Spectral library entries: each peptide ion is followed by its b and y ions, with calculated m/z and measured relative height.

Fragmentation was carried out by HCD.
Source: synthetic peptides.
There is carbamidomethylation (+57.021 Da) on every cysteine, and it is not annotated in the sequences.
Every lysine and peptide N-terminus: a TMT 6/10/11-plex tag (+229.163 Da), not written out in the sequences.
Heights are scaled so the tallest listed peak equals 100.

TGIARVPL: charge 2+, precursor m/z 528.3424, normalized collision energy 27
229.155:94 (y2),
328.223:12 (y3),
331.218:18 (b1),
364.734:84 (b5++),
388.239:6 (b2),
414.269:100 (b6++),
462.795:15 (b7++),
484.324:3 (y4),
501.323:16 (b3),
555.361:9 (y5),
572.361:5 (b4),
725.467:16 (y7),
728.462:3 (b5),
827.530:8 (b6)

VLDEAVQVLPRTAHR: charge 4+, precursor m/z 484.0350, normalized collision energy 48
175.119:57 (y1),
312.178:5 (y2),
320.686:1 (y5++),
329.239:45 (b1),
369.212:15 (y6++),
383.215:5 (y3),
425.754:8 (y7++),
442.323:23 (b2),
475.288:15 (y8++),
484.263:10 (y4),
539.317:19 (y9++),
557.350:100 (b3),
588.852:5 (y10++),
686.392:61 (b4),
737.417:2 (y6),
757.429:19 (b5),
856.498:2 (b6)

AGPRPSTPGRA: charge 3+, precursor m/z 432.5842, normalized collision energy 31
200.619:5 (y4++),
301.207:13 (b1),
306.195:100 (b4++),
343.185:10 (y7++),
358.229:46 (b2),
398.237:6 (b6++),
400.230:43 (y4),
421.236:4 (y8++),
448.761:37 (b7++),
469.762:4 (y9++),
498.273:17 (y10++),
501.278:14 (y5),
525.798:30 (b9++),
588.310:13 (y6),
685.363:76 (y7)

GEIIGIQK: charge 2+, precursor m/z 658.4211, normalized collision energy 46
287.192:18 (b1),
376.276:17 (y1),
416.234:100 (b2),
504.334:12 (y2),
529.318:39 (b3),
617.418:3 (y3),
642.402:14 (b4),
674.440:8 (y4),
699.424:23 (b5),
787.524:3 (y5),
812.508:2 (b6)

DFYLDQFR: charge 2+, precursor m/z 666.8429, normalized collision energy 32
175.119:26 (y1),
322.187:4 (y2),
345.197:27 (b1),
450.246:100 (y3),
492.266:14 (b2),
565.273:4 (y4),
655.329:29 (b3),
678.357:7 (y5),
768.413:21 (b4),
841.420:10 (y6),
883.440:97 (b5),
988.489:28 (y7),
1011.498:25 (b6)

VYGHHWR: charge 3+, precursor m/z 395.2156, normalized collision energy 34
175.119:49 (y1),
249.632:69 (y3++),
318.162:18 (y4++),
329.239:48 (b1),
343.695:2 (b4++),
346.672:3 (y5++),
361.198:84 (y2),
428.204:9 (y6++),
492.302:39 (b2),
498.257:77 (y3),
549.323:100 (b3),
635.316:6 (y4),
686.382:27 (b4),
692.338:7 (y5),
855.401:9 (y6)

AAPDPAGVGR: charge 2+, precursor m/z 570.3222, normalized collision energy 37
175.119:10 (y1),
232.140:1 (y2),
301.207:13 (b1),
331.209:1 (y3),
372.244:16 (b2),
388.230:1 (y4),
459.267:1 (y5),
469.297:1 (b3),
556.320:100 (y6),
584.324:60 (b4),
671.347:1 (y7),
752.414:2 (b6),
768.400:6 (y8),
809.435:6 (b7),
839.437:3 (y9),
908.504:1 (b8)

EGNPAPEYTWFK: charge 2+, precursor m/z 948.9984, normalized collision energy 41
359.213:30 (b1),
376.276:46 (y1),
416.234:28 (b2),
523.344:39 (y2),
530.277:100 (b3),
627.330:31 (b4),
698.367:30 (b5),
709.423:21 (y3),
810.471:14 (y4),
924.462:11 (b7),
973.534:7 (y5),
1087.526:5 (b8),
1102.577:3 (y6),
1188.573:3 (b9),
1199.630:15 (y7),
1367.720:3 (y9)